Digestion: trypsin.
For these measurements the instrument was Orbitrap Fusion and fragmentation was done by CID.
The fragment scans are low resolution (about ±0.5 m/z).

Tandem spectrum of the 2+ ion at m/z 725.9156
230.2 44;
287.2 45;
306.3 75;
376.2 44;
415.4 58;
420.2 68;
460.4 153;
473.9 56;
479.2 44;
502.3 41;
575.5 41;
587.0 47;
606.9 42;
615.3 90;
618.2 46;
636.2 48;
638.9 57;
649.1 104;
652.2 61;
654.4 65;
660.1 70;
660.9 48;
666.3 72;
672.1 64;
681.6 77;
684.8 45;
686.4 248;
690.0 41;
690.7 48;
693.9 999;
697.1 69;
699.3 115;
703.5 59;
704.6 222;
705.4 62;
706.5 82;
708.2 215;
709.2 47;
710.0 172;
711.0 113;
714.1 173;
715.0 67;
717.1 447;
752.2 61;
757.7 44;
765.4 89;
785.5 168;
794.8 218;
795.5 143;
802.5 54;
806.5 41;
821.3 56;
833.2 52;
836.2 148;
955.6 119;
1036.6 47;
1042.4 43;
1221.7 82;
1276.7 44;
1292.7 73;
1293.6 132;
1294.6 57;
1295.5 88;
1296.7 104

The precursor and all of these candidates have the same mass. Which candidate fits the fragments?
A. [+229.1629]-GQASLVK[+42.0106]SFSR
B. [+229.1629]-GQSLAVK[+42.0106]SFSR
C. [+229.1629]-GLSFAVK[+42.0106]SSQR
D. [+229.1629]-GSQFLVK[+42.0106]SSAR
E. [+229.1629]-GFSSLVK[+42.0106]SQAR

(B)

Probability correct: 0.99
Ions assigned:
ion	m/z
b1	287.2
y4-NH3	479.2
b3	502.3
b4	615.3
y5	666.3
b5	686.4
precursor-H2O++	717.1
y6	765.4
b6	785.5
b7	955.6
y9	1036.6
b10	1276.7